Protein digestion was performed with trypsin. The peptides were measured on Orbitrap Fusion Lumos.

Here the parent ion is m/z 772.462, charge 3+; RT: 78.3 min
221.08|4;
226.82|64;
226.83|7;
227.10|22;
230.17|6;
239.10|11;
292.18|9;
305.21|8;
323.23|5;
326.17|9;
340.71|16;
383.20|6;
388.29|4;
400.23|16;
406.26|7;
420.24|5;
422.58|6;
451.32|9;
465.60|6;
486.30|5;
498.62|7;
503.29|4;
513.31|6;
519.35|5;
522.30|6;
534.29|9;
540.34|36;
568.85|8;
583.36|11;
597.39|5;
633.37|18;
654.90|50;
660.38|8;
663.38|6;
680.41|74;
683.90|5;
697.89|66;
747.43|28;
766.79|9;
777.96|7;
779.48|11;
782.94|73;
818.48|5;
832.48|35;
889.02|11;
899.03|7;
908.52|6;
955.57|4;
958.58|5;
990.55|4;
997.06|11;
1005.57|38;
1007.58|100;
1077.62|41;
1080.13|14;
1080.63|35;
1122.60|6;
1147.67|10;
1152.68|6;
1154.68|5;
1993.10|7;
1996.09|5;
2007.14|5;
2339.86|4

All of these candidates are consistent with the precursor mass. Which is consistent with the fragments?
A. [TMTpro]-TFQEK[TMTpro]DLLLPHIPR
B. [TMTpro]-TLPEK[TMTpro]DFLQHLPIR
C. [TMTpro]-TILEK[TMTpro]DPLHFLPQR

C: [TMTpro]-TILEK[TMTpro]DPLHFLPQR.

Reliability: confident
Identified fragments:
305.21  whole tag
326.17  internal DPL
383.20  y3-NH3
400.23  y3
406.26  b1
513.31  y4
519.35  b2
597.39  b5²⁺
654.90  b6²⁺
660.38  y5
766.79  precursor-NH3³⁺
777.96  y10²⁺
899.03  y12²⁺
955.57  y13²⁺
958.58  b11²⁺
990.55  y8-NH3
1007.58  y8
1122.60  y9